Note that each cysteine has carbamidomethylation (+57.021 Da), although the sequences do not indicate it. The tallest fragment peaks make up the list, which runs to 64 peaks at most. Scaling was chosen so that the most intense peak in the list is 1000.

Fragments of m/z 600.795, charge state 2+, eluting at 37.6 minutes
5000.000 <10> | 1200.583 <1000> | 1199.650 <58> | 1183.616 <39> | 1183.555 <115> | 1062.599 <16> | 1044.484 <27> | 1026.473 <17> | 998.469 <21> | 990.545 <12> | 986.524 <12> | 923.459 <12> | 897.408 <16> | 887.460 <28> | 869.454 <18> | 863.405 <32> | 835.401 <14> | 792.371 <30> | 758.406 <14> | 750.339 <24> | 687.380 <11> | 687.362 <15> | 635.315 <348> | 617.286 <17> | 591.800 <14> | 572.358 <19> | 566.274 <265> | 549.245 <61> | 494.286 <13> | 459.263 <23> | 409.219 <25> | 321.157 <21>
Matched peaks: 409.219 y3; 635.315 y5; 750.339 y6; 897.408 y7; 1044.484 y8; 566.274 b4; 792.371 b6; 863.405 b7; 1026.473 b8; 321.157 y2-NH3; 549.245 b4-NH3; 998.469 a8; 1200.583 parent
Candidates, best first:
1) RFFDPEAYR (near certain)
Modified residues: none
Molecular formula: C56H77N15O15
Backbone bonds with an ion: 7 of 8
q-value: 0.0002
Observed mass: 1199.575 Da
Residues whose order the peaks leave open: P5-E6

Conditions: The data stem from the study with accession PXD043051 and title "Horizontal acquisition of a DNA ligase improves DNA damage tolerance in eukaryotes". Biological source: Adineta vaga. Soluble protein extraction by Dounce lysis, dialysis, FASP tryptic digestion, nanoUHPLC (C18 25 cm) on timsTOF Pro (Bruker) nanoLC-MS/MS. Sample details: material: whole animal soluble protein extract. The digestion used trypsin. The measurements were made on timsTOF Pro.